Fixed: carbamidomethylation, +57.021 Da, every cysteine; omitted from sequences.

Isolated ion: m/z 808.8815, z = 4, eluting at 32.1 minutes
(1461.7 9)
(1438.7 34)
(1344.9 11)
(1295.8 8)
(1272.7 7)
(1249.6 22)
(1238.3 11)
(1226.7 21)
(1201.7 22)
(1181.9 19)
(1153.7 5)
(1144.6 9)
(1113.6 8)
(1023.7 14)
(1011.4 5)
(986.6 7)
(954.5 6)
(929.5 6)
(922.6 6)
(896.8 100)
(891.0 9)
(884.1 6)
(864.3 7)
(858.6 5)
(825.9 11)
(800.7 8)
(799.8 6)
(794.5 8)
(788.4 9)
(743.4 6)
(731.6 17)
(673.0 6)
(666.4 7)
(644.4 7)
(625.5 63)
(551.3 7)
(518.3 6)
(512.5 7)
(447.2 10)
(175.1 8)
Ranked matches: {"AMEDVPDLGGSDERLSVPDPETQKDGAFTR": "fairly confident"}
Chemical formula: C135H214N38O52S
Mass error: -0.7 ppm
Explained intensity: 66%
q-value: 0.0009
Precursor neutral mass: 3231.497 Da
Order taken from the database: A1-D4, G9-V17, P18-D19, P20-E21, G26-F28
Peak labels:
y1+	175.1
y5+	551.3
y6+	666.4
y7+	794.5
y8+	922.6
y9++	512.5
y11+	1249.6
y11++	625.5
y13+	1461.7
y13++	731.6
y22++	1181.9
y22+++	788.4
y23++	1238.3
y23+++	825.9
y24++	1295.8
y24+++	864.3
y25+++	896.8
y26+++	929.5
b4+	447.2
b28+++	986.6
a5+	518.3
y9+ or y18++	1023.7

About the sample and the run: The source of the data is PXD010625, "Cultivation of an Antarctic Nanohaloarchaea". Sample details: run type: fraction series; organism: Candidatus Nanohaloarchaeum antarcticus with Halorubrum lacusprofundi (enrichment co-culture); material: cells (whole cell protein extract); extract: SDS-PAGE gel slice, in-gel trypsin digest; fraction: gel slice below 52 kDa. Proteins were subjected to digestion with trypsin. The mass spectrometer used for acquisition was Orbitrap Fusion Lumos. MS2 resolution: low (0.5 m/z tolerance).